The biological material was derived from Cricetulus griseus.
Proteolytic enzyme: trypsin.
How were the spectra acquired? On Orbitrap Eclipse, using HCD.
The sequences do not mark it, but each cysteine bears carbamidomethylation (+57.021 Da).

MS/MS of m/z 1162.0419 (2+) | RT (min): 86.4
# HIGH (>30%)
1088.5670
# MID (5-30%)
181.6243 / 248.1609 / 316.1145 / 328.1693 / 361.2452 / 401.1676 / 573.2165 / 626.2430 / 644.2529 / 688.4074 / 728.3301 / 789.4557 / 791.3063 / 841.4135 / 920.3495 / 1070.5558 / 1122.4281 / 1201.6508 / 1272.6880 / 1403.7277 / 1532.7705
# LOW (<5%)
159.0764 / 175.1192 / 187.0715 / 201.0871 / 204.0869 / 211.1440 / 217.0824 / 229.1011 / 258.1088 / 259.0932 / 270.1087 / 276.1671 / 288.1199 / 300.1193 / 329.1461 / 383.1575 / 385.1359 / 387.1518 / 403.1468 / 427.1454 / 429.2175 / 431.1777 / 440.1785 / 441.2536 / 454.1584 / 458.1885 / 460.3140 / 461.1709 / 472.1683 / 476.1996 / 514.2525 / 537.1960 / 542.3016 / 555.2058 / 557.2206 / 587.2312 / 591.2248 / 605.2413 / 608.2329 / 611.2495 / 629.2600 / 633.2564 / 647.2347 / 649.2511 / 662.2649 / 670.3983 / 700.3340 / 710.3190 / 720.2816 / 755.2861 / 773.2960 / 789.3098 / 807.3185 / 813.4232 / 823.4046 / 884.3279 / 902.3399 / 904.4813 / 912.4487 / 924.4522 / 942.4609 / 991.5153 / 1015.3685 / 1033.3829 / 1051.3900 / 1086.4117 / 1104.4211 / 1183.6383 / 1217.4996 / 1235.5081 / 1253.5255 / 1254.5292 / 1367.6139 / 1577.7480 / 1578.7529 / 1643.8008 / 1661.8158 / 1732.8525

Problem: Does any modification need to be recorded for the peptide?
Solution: No reportable modification.

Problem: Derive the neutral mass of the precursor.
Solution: 2322.069 Da, the result of (m/z minus 1.00728) times 2.

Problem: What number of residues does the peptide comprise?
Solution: 22 residues long.

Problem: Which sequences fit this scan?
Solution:
#1 DAESSTAEEMALPSDTPMVLTK (0.99)

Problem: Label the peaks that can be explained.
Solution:
1088.5670	y10+
688.4074	y6+
1201.6508	y11+
1272.6880	y12+
789.4557	y7+
1403.7277	y13+
361.2452	y3+
920.3495	b9+
1122.4281	b11+
644.2529	b7-H2O+
1070.5558	y10-H2O+
1532.7705	y14+
791.3063	b8+
248.1609	y2+
401.1676	PSDT internal
316.1145	b3+
573.2165	b6-H2O+
328.1693	PMV internal
1661.8158	y15+
1051.3900	b10+
1104.4211	b11-H2O+
403.1468	b4+
629.2600	PSDTPM internal
460.3140	y4+
662.2649	b7+
902.3399	b9-H2O+
773.2960	b8-H2O+
187.0715	b2+
1732.8525	y16+
201.0871	AE internal
542.3016	PMVLT internal
991.5153	y9+
441.2536	PMVL internal
1033.3829	b10-H2O+
904.4813	y8+
385.1359	b4-H2O+
472.1683	b5-H2O+
1183.6383	y11-H2O+
1235.5081	b12+
431.1777	TAEE internal
288.1199	a3+
670.3983	y6-H2O+
300.1193	PSD internal
429.2175	TPMV internal
259.0932	EE internal
591.2248	b6+
229.1011	PM internal
1217.4996	b12-H2O+
159.0764	a2+
461.1709	AEEM internal
217.0824	ES internal
1643.8008	y15-H2O+
211.1440	LP internal

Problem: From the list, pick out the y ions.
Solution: y2, y3, y4, y6, y7, y8, y9, y10, y11, y12, y13, y14, y15 and y16.

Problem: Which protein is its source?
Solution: Microtubule-associated protein (I79_011286, G3HKQ7), residues 293 to 314; number of other genes with the same peptide: 2.

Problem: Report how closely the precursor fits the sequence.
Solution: From the calculated m/z, 1162.0376, an error of +3.7 ppm follows.